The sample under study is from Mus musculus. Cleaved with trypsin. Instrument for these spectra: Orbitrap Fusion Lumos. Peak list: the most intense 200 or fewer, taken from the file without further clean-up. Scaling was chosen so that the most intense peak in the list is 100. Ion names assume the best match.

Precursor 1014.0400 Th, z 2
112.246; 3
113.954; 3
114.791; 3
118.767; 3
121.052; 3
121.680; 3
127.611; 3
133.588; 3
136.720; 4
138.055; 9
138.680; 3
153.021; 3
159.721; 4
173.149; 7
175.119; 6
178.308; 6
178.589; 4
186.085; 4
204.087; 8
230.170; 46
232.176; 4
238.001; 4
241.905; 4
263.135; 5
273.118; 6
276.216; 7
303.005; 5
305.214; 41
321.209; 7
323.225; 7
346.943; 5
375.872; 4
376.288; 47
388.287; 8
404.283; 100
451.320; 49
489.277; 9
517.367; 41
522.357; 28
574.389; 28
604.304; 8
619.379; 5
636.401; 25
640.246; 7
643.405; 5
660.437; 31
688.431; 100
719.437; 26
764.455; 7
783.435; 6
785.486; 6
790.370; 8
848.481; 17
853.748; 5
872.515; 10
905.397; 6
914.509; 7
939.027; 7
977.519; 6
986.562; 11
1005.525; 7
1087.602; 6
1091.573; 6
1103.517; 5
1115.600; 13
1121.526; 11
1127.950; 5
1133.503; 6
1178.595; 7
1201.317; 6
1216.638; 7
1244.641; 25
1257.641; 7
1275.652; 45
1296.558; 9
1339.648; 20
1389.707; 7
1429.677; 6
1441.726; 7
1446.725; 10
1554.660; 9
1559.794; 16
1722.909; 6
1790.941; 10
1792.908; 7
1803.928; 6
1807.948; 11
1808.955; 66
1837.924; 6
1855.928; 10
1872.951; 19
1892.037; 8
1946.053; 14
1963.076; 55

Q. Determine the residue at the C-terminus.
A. The residue is lysine (K).

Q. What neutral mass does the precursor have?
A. That works out to 2026.065 Da: (m/z − 1.00728) × 2.

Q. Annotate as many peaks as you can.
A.
451.32: y1 +K[TMTpro]
522.36: y2 +A
636.40: y3 +N
783.44: y4 +M[Oxidation]
1339.65: y9
404.28: b1 +[TMTpro]-V
517.37: b2 +L
574.39: b3 +G
688.43: b4 +N
785.49: b5 +P
872.52: b6 +S
986.56: b7 +N
1115.60: b8 +E
1244.64: b9 +E
619.38: y3-NH3
719.44: y4-CH4SO
848.48: y5-CH4SO
977.52: y6-CH4SO
1178.60: y8-CH4SO
1275.65: y9-CH4SO
1559.79: y12-CH4SO
1441.73: b11-CH4SO
376.29: a1
660.44: a4
1087.60: a8
1005.53: p-NH3²⁺
186.09: internal-NA
305.21: intact tag

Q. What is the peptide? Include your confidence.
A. [TMTpro]-VLGNPSNEEM[Oxidation]NAK[TMTpro]
Estimated confidence: secure

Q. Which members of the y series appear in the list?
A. y1, y2, y3, y4 and y9.

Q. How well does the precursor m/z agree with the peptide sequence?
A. Error +0.2 ppm vs. calculated m/z 1014.0398.

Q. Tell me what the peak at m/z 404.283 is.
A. The m/z 404.283 peak is b1, meaning the first residue (V), charge 1+.